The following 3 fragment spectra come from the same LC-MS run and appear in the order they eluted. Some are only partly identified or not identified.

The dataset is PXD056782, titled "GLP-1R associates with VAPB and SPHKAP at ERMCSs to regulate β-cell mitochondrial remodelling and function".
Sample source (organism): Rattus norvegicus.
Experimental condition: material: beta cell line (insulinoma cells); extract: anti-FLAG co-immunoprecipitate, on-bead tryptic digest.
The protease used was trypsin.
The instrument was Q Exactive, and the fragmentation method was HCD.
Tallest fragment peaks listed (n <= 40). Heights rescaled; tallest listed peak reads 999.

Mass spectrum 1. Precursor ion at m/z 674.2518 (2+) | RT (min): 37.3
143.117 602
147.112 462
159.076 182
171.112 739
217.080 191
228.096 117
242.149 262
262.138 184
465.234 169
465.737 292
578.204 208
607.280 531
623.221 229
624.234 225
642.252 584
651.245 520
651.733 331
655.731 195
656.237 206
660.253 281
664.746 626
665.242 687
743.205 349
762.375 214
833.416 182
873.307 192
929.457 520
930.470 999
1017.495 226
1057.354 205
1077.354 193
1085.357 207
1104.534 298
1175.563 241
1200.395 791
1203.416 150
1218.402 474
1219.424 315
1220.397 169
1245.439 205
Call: no peptide assigned
Measured neutral mass: 1346.489 Da

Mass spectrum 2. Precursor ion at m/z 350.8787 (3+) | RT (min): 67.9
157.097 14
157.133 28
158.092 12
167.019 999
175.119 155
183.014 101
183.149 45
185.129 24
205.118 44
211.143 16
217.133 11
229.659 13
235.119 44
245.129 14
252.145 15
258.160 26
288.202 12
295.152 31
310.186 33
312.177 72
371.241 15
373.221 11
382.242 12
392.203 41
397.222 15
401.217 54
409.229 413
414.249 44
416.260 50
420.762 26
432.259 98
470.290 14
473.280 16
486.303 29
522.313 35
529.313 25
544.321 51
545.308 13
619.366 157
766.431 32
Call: RKFPSFLR
Reliability: fairly confident
Modified residues: none
Calculated mass: 1049.6134 Da
Measured neutral mass: 1049.614 Da
Order taken from the database: R1-K2, S5-F6
Matched peaks: {"158.092": "y(1)-NH3", "175.119": "y(1)", "288.202": "y(2)", "310.186": "y(5) 2+", "373.221": "b(6)-H2O 2+", "522.313": "y(4)", "619.366": "y(5)", "766.431": "y(6)"}

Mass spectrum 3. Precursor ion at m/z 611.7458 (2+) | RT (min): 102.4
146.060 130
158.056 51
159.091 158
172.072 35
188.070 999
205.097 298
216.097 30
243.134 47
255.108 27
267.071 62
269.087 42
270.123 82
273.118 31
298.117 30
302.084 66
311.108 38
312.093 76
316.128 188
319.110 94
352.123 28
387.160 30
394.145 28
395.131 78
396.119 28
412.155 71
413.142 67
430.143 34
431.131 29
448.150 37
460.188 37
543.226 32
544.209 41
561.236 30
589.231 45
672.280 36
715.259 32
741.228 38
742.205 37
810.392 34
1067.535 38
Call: none found
Measured neutral mass: 1221.477 Da